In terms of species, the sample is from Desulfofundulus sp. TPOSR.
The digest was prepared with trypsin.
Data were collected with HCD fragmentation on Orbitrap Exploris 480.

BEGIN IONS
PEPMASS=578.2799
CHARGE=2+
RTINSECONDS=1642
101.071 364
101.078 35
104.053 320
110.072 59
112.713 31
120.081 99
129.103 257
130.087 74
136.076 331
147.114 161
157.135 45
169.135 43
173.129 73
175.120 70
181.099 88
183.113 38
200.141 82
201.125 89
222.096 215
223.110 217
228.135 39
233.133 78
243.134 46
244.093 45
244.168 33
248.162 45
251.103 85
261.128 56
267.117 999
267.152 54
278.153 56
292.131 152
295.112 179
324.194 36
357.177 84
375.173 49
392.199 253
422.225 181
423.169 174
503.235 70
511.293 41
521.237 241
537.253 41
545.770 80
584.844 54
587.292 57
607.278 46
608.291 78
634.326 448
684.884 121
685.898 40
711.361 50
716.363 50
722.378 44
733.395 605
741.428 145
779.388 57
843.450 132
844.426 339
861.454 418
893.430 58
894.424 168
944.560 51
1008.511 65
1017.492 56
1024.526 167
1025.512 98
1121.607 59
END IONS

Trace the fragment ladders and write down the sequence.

The precursor sits at m/z 578.2799 with charge 2+, so the neutral mass is 1154.545 Da.

Series: y; read from: C-terminus; start: water plus a proton (19.018):
y1 147.114: +128.096 = K
y2 278.153: +131.039 = M
y3 392.199: +114.046 = N
y4 521.237: +129.038 = E
y5 634.326: +113.089 = L/I
y6 733.395: +99.069 = V
y7 861.454: +128.059 = Q
y8 1024.526: +163.072 = Y
Delta (MH+ - last y): 131.03 = M

b-ion series, N-terminus onward, starting at 1.007 (a proton):
b2 295.112: +294.105 = a gap that could be F + M(+15.99), or M + Y
b3 423.169: +128.057 = Q

So the match is MYQVLENMK, and its mass works out to 1154.546 Da. These steps cannot tell L from I.

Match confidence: 90%
Peak labels: 267.117 is a2+, 733.395 is y6+, 634.326 is y5+, 861.454 is y7+, 101.071 is imm(Q), 844.426 is y7-NH3+, 136.076 is imm(Y), 104.053 is imm(M), 129.103 is y1-H2O+, 392.199 is y3+, 521.237 is y4+, 422.225 is y7-H2O++, 295.112 is b2+, 423.169 is b3+, 1024.526 is y8+, 147.114 is y1+, 292.131 is int. YQ, 843.450 is y7-H2O+, 357.177 is int. LEN, 200.141 is int. QV-CO, 130.087 is y1-NH3+, 503.235 is y4-H2O+, 278.153 is y2+, 716.363 is y6-NH3+, 375.173 is y3-NH3+, 243.134 is int. LE, 244.093 is int. EN, 228.135 is int. QV